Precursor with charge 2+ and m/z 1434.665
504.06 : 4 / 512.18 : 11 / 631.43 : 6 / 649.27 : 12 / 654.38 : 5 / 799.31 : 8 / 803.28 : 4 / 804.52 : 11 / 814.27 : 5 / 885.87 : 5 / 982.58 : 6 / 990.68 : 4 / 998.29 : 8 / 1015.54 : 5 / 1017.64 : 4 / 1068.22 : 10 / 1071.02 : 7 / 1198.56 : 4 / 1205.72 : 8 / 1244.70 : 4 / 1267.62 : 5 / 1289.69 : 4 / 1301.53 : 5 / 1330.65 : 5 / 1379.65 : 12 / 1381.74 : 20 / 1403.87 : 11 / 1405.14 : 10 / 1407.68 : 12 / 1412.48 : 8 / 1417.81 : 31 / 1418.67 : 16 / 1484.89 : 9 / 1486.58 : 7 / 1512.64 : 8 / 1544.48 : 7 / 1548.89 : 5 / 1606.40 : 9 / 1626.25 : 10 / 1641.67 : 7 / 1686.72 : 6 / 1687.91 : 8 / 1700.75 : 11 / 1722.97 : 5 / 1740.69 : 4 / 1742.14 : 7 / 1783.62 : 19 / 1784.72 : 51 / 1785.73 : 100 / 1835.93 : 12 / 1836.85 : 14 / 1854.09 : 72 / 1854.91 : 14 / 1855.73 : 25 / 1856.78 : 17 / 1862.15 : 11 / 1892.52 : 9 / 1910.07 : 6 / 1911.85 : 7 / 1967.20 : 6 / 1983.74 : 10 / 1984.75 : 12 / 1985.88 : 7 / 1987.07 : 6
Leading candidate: DLAVVTQSAEAPAEEDLLGPNC(+57.02)YYDK (0.90)
Modifications: carbamidomethylation on C22; Elemental formula: C124H190N30O46S; Calculated monoisotopic mass: 2867.3171 Da; Cleavages seen: 6 of 25; Protein match: Protein LSM14 homolog B (LSM14B, Q9BX40); Residues: 289-314
Ions assigned:
1783.62,y15
1836.85,b18-NH3 isotope
1835.93,b18-NH3
1984.75,y17 isotope
1983.74,y17
1068.22,b11-NH3
799.31,y13-H2O 2+
998.29,y8-H2O
1687.91,y14 isotope
1486.58,y12
1686.72,y14
1910.07,b19
814.27,b8

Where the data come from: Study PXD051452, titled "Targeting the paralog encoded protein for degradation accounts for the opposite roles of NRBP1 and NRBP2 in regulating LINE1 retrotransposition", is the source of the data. Organism(s): Homo sapiens. The study asks how the paralogous pseudokinases NRBP1 and NRBP2 regulate LINE1 retrotransposition. Endogenous NRBP1/2 was immunoprecipitated from MCF-7 cells with an antibody recognising both proteins and compared with a normal rabbit IgG control, in three replicates, to define the interactome. Sample details: strain: MCF-7; material: cells; extract: immunoprecipitate, in-gel trypsin digest. The protease here was trypsin. Fragment masses are of low resolution, good to about 0.5 m/z.